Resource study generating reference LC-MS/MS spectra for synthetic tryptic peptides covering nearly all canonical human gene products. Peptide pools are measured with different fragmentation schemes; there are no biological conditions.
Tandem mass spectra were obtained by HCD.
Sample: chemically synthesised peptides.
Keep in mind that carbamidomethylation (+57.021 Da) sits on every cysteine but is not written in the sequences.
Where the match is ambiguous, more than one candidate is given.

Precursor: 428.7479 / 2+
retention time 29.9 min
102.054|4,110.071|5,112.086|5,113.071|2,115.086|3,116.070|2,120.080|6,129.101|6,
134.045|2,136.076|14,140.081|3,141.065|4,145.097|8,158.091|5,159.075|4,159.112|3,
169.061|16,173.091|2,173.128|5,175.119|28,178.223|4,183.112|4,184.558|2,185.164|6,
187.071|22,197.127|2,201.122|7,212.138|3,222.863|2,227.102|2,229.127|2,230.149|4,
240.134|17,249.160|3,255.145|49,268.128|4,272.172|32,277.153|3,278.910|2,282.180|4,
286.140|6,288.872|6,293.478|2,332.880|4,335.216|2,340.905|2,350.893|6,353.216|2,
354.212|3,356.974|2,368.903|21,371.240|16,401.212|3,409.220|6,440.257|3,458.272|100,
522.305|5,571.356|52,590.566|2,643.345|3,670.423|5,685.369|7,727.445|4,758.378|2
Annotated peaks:
* 102.054 = a1
* 112.086 = immonium R-17
* 158.091 = y1-17
* 159.075 = a2
* 169.061 = b2-18
* 173.128 = internal IS-28
* 175.119 = y1
* 183.112 = internal IS-18
* 187.071 = b2
* 197.127 = internal VP
* 201.122 = internal IS
* 255.145 = y2-17
* 268.128 = b3-18
* 272.172 = y2
* 286.140 = b3
* 354.212 = y3-17
* 371.240 = y3
* 440.257 = y4-18
* 458.272 = y4
* 571.356 = y5
* 670.423 = y6
* 727.445 = y7
Putative peptide: EGVISVPR (99%)
Modified residues: none | Molecular formula: C37H65N11O12 | Bond coverage: 7 of 7 | Stretches of unproven order: none